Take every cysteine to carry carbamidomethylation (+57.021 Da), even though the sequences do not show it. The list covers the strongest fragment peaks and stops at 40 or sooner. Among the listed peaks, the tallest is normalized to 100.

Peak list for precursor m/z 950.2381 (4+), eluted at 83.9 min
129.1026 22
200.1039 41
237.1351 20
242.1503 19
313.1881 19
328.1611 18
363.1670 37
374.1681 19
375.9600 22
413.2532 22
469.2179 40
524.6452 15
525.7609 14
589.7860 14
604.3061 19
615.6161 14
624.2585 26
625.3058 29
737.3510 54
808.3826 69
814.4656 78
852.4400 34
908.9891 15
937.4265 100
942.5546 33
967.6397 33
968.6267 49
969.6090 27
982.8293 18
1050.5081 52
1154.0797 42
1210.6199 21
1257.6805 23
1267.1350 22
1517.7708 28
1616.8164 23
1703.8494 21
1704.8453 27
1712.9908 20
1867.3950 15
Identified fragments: 814.4656 = y8, 942.5546 = y9, 1257.6805 = y12, 1517.7708 = y14, 852.4400 = y16++, 908.9891 = y17++, 1154.0797 = y21++, 1210.6199 = y22++, 237.1351 = b2, 624.2585 = b5, 737.3510 = b6, 808.3826 = b7, 937.4265 = b8, 469.2179 = b8++, 1050.5081 = b9, 525.7609 = b9++, 589.7860 = b10++, 625.3058 = b11++, 129.1026 = y1-H2O, 200.1039 = QA internal, 242.1503 = LQ internal, 313.1881 = LQA internal, 328.1611 = QAQ internal, 363.1670 = QYA internal
Best hit: VHEEEIAELQAQIQYAQISVEMDVTKPDLSAALK with an M+1 precursor, probability 85%
Modified residues: none
Formula: C166H270N42O57S
Backbone bonds with an ion: 16 of 33
Neutral mass: 3796.923 Da (M+1 peak)
Stretches of unproven order: V1-H2, Q14-Q17, S19-V20, E21-M22, D23-T25, P27-K34

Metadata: In terms of species, the sample is from Homo sapiens. Recorded for this sample: clinical group: histologically normal; time: adult; material: spinal cord; extract: SDS-PAGE gel protein fractionation; method: gel fractionation, LTQ Orbitrap Elite; fraction: 11. The enzyme used for digestion was trypsin. The data were collected using HCD fragmentation.